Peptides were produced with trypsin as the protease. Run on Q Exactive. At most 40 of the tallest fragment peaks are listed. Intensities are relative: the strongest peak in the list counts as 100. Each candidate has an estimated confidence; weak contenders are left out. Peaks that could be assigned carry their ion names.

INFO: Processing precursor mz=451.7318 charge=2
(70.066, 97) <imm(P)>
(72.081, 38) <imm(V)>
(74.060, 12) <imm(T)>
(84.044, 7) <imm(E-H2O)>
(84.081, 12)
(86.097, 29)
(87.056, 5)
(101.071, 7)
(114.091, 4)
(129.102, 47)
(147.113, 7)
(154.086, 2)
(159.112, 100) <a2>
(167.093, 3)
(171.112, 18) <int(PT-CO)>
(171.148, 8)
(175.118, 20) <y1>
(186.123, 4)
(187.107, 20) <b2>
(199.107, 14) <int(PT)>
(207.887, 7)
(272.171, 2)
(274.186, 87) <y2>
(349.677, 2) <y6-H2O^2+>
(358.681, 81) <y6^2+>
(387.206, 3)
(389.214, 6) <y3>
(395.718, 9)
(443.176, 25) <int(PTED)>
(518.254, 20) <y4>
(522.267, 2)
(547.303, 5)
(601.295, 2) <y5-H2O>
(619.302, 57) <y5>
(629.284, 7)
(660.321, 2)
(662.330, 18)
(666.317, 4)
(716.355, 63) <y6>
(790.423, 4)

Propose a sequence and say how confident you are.
1) SVPTEDVR - secure

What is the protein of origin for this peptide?
ATP synthase subunit alpha (atpA, A0A9R0P570), residues 458 to 465.

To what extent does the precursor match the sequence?
Taking 451.7325 as the calculated m/z, the error equals -1.6 ppm.

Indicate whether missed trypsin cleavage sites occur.
None present.

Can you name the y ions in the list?
y1, y2, y3, y4, y5 and y6.